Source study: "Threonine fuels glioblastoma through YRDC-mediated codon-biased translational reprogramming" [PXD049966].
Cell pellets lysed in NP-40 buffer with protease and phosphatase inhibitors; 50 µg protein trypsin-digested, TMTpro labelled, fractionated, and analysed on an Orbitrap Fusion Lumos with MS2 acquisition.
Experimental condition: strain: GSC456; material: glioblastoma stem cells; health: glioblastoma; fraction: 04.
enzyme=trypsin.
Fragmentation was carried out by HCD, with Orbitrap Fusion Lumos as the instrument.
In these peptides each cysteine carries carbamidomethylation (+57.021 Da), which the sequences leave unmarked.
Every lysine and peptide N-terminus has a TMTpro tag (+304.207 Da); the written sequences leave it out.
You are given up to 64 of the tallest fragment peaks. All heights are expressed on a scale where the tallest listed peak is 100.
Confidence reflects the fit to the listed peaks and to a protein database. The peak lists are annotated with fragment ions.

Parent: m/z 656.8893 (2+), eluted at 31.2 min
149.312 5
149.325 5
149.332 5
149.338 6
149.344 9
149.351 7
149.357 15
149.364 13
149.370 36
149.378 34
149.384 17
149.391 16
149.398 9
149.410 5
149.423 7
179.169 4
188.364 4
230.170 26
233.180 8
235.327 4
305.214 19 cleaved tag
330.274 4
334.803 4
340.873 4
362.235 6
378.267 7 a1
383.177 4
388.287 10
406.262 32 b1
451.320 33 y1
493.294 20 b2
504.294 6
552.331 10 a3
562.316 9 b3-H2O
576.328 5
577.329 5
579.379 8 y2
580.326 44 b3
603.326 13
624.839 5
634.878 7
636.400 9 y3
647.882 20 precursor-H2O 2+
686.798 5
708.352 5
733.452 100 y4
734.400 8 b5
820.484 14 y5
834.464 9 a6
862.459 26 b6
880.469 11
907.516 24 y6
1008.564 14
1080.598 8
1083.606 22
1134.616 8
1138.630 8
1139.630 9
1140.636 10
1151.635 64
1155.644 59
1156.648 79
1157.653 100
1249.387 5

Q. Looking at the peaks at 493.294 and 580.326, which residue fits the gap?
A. A residue mass of 87.032, that of serine (S), matches the observed gap of 87.032.

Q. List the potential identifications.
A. TSSPGQK [very strong]

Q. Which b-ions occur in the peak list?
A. b1, b2, b3, b5 and b6.

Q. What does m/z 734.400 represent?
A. The ion b5 gives the peak at m/z 734.400; it corresponds to the first 5 residues (TSSPG), charge 1+.

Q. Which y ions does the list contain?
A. y1, y2, y3, y4, y5 and y6.